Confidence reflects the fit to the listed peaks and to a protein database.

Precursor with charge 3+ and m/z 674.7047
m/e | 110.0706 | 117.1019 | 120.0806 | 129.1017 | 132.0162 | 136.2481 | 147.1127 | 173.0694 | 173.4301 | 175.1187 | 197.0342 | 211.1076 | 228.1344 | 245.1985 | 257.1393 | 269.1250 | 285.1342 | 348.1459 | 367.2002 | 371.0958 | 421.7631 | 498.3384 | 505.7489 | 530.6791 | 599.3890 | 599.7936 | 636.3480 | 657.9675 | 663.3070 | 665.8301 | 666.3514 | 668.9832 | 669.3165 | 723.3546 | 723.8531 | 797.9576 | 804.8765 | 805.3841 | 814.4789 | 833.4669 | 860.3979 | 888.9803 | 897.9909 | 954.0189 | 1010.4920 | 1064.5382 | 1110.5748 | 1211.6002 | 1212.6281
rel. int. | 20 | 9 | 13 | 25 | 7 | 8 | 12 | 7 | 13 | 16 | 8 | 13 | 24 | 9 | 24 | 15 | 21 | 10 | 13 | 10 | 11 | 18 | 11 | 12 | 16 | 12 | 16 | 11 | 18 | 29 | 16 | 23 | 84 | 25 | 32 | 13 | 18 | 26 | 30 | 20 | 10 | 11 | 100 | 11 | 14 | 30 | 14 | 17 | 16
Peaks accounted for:
mz,ion
897.9909,y16 2+
814.4789,y7
228.1344,b2
833.4669,y15 2+
498.3384,y4
175.1187,y1
599.3890,y5
1010.4920,b9
211.1076,b2-NH3
797.9576,y14 2+
505.7489,b9 2+
888.9803,y16-H2O 2+
Leading candidate: VQEAARPEEVVSQTPLLR
ID confidence: probable
Molecular formula: C87H148N26O29; Calculated mass: 2021.0906 Da; Explained intensity: 30%; Species: Homo sapiens; Order not shown by the fragments: V1-Q2, A5-E9, S12-Q13, P15-L17

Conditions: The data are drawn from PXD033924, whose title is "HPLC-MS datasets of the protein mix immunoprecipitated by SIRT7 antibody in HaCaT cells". The origin of the sample is Homo sapiens. Experimental condition: strain: HaCaT; material: keratinocyte cell lysate; medium: DMEM with 10% fetal bovine serum. Digestion enzyme: trypsin. The instrument in this experiment was Orbitrap Fusion; ions were fragmented by HCD.